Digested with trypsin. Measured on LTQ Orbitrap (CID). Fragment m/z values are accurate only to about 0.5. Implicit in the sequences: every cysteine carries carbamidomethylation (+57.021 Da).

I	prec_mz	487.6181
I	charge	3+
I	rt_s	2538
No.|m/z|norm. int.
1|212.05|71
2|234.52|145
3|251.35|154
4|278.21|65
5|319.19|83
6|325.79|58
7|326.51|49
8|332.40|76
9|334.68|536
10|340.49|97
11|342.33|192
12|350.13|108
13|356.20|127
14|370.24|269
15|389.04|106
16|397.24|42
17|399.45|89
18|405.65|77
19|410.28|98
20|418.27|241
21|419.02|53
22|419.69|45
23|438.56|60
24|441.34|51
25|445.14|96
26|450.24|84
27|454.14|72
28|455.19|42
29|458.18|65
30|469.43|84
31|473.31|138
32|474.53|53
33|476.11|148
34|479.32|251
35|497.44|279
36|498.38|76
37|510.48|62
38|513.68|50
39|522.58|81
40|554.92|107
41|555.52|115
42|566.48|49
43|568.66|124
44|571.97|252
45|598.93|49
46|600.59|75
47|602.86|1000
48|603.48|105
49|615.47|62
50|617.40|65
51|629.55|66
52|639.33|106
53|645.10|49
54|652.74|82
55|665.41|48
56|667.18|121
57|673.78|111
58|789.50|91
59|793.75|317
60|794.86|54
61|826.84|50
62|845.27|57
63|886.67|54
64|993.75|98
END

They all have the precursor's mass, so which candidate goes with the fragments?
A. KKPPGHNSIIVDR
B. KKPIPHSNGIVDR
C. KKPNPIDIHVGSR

Option C: KKPNPIDIHVGSR. Counting the matched b and y ions gives 6 for A, 7 for B and 16 for C.

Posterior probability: 0.99
Peak assignments: 319.19 [y3], 418.27 [y4], 555.52 [y5], 334.68 [y6++], 993.75 [y9], 497.44 [y9++], 370.24 [y10+++], 602.86 [y11++], 667.18 [y12++], 793.75 [b7], 454.14 [b8++], 522.58 [b9++], 571.97 [b10++], 600.59 [b11++], 445.14 [b8-H2O++ or y12+++], 794.86 [b7 13C]